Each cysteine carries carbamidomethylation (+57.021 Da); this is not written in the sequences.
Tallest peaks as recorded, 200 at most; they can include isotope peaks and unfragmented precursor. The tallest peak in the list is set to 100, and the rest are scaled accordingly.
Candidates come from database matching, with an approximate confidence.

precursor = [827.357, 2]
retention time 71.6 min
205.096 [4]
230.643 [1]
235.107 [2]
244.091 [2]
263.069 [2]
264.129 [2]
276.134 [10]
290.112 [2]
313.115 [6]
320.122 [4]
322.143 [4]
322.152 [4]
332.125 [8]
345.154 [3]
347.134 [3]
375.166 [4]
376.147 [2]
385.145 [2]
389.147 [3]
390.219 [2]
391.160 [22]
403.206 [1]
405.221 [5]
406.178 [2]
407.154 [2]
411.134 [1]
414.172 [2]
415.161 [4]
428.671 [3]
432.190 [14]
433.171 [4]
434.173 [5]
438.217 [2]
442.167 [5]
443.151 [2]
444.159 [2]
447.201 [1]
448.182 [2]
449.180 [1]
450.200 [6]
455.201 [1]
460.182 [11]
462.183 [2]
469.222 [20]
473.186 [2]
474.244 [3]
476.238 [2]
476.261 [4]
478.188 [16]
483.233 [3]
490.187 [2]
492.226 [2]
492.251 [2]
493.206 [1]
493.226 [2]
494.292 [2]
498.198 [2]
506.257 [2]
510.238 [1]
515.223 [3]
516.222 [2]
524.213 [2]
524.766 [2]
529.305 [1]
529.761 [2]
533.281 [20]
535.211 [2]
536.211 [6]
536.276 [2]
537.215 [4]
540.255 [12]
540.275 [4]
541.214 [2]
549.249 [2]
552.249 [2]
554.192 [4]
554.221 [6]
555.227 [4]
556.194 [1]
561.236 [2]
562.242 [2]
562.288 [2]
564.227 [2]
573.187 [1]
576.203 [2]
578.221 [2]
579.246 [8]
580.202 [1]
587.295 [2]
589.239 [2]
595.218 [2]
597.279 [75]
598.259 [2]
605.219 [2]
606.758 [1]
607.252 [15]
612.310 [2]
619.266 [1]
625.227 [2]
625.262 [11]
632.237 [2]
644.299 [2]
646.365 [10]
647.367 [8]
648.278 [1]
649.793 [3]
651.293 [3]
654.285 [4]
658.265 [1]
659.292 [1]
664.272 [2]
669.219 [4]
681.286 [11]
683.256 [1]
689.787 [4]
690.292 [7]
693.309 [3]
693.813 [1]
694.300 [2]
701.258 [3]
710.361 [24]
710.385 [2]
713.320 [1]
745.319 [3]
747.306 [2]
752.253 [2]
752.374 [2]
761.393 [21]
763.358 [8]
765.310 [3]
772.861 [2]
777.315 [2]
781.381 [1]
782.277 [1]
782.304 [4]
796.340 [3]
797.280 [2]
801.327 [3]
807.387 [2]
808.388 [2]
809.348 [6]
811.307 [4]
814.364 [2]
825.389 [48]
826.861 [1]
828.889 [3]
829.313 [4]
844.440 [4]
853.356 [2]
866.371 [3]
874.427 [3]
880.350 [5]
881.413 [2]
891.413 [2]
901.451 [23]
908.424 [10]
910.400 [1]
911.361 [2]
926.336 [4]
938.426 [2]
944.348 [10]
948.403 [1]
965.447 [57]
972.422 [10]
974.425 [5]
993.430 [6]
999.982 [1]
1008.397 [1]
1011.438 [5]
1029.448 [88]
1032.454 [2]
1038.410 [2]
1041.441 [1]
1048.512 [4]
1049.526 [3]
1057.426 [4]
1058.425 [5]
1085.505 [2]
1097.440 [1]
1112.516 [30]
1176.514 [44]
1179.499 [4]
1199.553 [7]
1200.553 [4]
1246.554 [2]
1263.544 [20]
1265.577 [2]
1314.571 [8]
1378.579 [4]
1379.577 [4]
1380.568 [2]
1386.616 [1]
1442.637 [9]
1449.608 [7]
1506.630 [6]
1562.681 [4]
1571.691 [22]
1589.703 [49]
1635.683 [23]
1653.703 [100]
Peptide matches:
  FGADSFGM(ox)DLGAFM(ox)R, 99%
Calculated monoisotopic mass: 1652.6963 Da; Bonds covered: 13 of 14; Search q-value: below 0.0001; Source protein: Fibrinogen alpha chain (LOC106578169, A0A1S3N9Y0)
Marked peaks: 1653.703 is p+; 1029.448 is y9+; 597.279 is y5+; 965.447 is y9-CH4SO+; 825.389 is y7+; 1176.514 is y10+; 1112.516 is y10-CH4SO+; 710.361 is y6+; 391.160 is b4+; 761.393 is y7-CH4SO+; 1263.544 is y11+; 533.281 is y5-CH4SO+; 469.222 is y3+; 478.188 is b5+; 607.252 is b6-H2O+; 540.255 is y4+; 681.286 is y12-NH3++; 625.262 is b6+; 460.182 is b5-H2O+; 944.348 is b9+; 646.365 is y6-CH4SO+; 972.422 is y8+; 908.424 is y8-CH4SO+; 276.134 is b3+; 1442.637 is y14-CH4SO+; 1314.571 is y12-CH4SO+; 647.367 is y6-CH4SO+ 13C; 1199.553 is y11-CH4SO+; 1449.608 is y13+; 993.430 is b10-CH4SO+; 1506.630 is y14+; 450.200 is a5+; 405.221 is y3-CH4SO+; 1011.438 is y9-H2O+; 1058.425 is b10+ 13C; 880.350 is b9-CH4SO+; 322.152 is y2+; 1057.426 is b10+; 205.096 is b2+; 926.336 is b9-H2O+; 476.261 is y4-CH4SO+; 1378.579 is y12+; 689.787 is y12++; 811.307 is b8-H2O+; 829.313 is b8+; 433.171 is GM(ox)DL internal; 1200.553 is y11-CH4SO+ 13C; 1379.577 is y12+ 13C; 745.319 is y14-NH3++; 515.223 is y9++; 407.154 is DSFG internal; 244.091 is GAD internal; 807.387 is y7-H2O+; 235.107 is SF internal; 808.388 is y7-H2O+ 13C; 664.272 is b7-H2O+; 263.069 is M(ox)D internal

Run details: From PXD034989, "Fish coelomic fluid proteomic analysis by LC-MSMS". Digested with trypsin. MS used: timsTOF Pro.